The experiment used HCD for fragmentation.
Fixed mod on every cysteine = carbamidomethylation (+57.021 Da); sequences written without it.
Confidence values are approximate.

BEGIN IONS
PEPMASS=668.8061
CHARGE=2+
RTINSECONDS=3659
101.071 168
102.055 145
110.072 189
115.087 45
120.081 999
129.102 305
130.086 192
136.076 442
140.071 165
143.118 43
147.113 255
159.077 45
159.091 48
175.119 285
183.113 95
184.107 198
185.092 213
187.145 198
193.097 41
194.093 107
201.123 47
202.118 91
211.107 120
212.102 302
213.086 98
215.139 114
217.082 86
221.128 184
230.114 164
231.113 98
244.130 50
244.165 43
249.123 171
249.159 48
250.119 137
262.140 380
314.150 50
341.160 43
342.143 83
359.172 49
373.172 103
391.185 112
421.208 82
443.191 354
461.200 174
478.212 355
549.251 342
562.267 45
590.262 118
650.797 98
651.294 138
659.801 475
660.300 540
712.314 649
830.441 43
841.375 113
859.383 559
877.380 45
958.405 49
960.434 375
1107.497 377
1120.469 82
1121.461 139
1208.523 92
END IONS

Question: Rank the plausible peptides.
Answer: QTFTFYASEDK
Match confidence: 99%

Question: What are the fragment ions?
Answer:
| m/z | ion |
|---|---|
| 101.071 | a1 |
| 102.055 | immonium E |
| 120.081 | immonium F |
| 129.102 | y1-H2O |
| 130.086 | y1-NH3 |
| 136.076 | immonium Y |
| 147.113 | y1 |
| 159.077 | internal AS |
| 202.118 | a2 |
| 212.102 | b2-H2O |
| 213.086 | b2-NH3 |
| 217.082 | internal SE |
| 221.128 | internal TF-CO |
| 230.114 | b2 |
| 231.113 | internal TF-H2O |
| 244.130 | y2-H2O |
| 249.123 | internal TF |
| 262.140 | y2 |
| 359.172 | b3-H2O |
| 373.172 | y3-H2O |
| 391.185 | y3 |
| 461.200 | b4-NH3 |
| 478.212 | y4 |
| 549.251 | y5 |
| 659.801 | precursor-H2O^2+ |
| 660.300 | precursor-NH3^2+ |
| 712.314 | y6 |
| 960.434 | y8 |
| 1107.497 | y9 |